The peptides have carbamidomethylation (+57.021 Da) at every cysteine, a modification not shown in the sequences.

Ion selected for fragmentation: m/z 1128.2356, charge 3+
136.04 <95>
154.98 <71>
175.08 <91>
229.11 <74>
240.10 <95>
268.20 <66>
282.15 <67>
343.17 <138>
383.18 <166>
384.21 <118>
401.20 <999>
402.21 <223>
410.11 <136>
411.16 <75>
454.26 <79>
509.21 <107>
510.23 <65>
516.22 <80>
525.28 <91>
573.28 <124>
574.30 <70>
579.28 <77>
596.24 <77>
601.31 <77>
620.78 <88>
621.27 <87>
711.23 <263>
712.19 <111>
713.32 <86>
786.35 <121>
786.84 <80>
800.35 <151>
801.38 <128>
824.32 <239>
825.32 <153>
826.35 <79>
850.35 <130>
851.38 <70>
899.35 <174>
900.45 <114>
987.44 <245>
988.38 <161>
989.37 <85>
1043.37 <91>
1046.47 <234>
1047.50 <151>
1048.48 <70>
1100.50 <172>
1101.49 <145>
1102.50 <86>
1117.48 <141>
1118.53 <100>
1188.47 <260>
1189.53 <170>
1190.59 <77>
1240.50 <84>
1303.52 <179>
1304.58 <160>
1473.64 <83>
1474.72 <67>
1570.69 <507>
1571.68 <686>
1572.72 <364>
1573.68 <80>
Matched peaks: 175.08: y1; 401.20: y3; 516.22: y4; 573.28: y5; 800.35: y7; 899.35: y8; 1046.47: y9; 1117.48: y10; 1188.47: y11; 1303.52: y12; 1473.64: y14; 1570.69: y15; 282.15: b3; 410.11: b4; 509.21: b5; 596.24: b6; 711.23: b7; 824.32: b8; 987.44: b9; 1100.50: b10; 850.35: b16^2; 383.18: y3-H2O; 1240.50: b12-H2O; 136.04: immonium Y; 402.21: y3+i; 712.19: b7+i; 825.32: b8+i; 900.45: y8+i; 988.38: b9+i; 1047.50: y9+i; 1101.49: b10+i; 1118.53: y10+i; 1189.53: y11+i; 1304.58: y12+i; 1474.72: y14+i
Best hit: GSHQVSDIYLGTVENVIPGIDAAFVNIGDPER
Est. probability: 0.99
Formula: C149H232N40O50
Calculated mass: 3381.6841 Da
Matched intensity: 65%
Cleavages seen: 21 of 31
Taxon: Trichodesmium erythraeum
Residues the ladder does not order: G1-H3, G11-V16, G19-I20, N26-I27, P30-E31

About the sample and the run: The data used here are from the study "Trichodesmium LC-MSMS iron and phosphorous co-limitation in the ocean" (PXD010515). The origin of the sample is Trichodesmium erythraeum IMS101. Peptides were produced with trypsin as the protease. Run on Orbitrap Fusion. Low-resolution MS/MS; allow 0.5 m/z on fragment masses.